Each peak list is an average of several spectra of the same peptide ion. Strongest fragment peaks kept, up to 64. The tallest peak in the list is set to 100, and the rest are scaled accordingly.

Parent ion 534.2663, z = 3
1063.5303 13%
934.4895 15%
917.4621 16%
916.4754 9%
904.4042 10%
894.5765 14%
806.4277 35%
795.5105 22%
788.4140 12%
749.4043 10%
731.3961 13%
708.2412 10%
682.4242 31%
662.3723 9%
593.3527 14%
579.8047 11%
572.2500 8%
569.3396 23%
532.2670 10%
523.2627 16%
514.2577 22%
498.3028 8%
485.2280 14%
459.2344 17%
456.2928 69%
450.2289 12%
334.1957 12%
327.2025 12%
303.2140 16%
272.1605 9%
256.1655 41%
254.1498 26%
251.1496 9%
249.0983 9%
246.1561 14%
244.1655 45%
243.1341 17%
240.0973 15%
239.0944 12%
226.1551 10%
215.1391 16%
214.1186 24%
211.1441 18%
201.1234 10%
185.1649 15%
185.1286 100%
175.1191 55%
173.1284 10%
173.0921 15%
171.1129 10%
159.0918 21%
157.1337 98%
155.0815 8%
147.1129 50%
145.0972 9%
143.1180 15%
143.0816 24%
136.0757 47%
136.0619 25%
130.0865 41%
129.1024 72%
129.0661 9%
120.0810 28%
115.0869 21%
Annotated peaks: 175.1191 y_1 | 246.1561 y_2 | 456.2928 y_4 | 593.3527 y_5 | 904.4042 y_8 | 185.1286 b_2 | 256.1655 b_3 | 327.2025 b_4 | 662.3723 y_6-H3PO4 | 749.4043 y_7-H3PO4 | 806.4277 y_8-H3PO4 | 934.4895 y_9-H3PO4 | 1063.5303 y_10-H3PO4 | 532.2670 y_10-H3PO4++ | 572.2500 y_10-H2O++ | 157.1337 a_2 | 214.1186 internal-AAA
Assignment: LAAALEQGSS[Phospho]HPLAR
Confidence: 0.75
Alternative assignments: LAAALEQGS[Phospho]SHPLAR (prob. 0.25)

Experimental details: Species of origin: Escherichia coli. Fragmentation was done with HCD.